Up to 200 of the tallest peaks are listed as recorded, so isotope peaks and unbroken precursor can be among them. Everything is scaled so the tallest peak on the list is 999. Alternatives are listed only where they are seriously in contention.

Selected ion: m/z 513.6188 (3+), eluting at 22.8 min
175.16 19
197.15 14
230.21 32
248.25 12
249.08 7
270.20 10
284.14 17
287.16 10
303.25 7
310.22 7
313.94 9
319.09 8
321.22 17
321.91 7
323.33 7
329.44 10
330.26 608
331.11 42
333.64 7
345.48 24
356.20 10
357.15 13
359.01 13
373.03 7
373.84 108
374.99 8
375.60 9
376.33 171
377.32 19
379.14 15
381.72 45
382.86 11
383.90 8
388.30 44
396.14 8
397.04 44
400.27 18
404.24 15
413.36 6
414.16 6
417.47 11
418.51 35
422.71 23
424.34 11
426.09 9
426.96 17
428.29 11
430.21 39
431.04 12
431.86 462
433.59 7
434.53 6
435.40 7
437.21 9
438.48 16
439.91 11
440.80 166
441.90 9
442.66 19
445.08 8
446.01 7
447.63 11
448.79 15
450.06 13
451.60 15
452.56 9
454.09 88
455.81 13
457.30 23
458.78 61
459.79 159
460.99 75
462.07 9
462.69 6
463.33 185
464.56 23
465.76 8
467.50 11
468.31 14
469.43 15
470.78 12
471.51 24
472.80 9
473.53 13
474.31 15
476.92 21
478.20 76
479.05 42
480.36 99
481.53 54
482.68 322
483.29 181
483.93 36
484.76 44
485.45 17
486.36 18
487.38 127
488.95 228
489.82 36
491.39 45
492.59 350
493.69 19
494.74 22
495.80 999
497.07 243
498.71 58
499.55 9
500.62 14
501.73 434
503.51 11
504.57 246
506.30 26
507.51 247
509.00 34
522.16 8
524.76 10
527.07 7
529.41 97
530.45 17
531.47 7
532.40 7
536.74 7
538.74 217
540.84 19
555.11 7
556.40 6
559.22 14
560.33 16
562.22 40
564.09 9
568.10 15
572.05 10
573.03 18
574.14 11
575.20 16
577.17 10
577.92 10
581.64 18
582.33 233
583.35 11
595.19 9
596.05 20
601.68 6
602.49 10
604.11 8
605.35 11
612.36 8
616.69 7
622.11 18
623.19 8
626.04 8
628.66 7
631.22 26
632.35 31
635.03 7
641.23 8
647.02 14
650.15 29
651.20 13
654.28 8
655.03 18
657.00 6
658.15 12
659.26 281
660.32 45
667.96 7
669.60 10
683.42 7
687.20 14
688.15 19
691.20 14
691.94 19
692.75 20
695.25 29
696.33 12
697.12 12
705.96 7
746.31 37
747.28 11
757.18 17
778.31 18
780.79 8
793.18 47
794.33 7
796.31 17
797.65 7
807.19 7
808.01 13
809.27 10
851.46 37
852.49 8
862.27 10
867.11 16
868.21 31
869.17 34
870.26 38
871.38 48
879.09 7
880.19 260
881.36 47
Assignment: [+229.1629]-NSSSSTSPVSK[+229.1629]
Estimated probability: 0.95
Calculated monoisotopic mass: 1537.8353 Da
Explained intensity: 31%
Cleavages seen: 5 of 10
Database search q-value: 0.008
Species: Mus musculus
Precursor neutral mass: 1537.835 Da
Order not shown by the fragments: N1-T6
Identified fragments: y4++ 330.26 | b7-H2O++ 431.86 | y4+ 659.26 | b7+ 880.19 | b10++ 582.33 | b9++ 538.74 | y2+ 463.33 | y1+ 376.33 | b7++ 440.80 | y5++ 373.84 | b8-H2O++ 480.36 | b7+ 13C 881.36 | y4+ 13C 660.32 | y3+ 562.22 | y5+ 746.31 | y1+ 13C 377.32 | y5+ 13C 747.28

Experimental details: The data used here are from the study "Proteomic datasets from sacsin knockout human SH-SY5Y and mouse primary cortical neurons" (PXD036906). This sample is of Mus musculus origin. Enzyme used for proteolysis: trypsin. Precursors were fragmented using CID. Fragment m/z values are accurate only to about 0.5.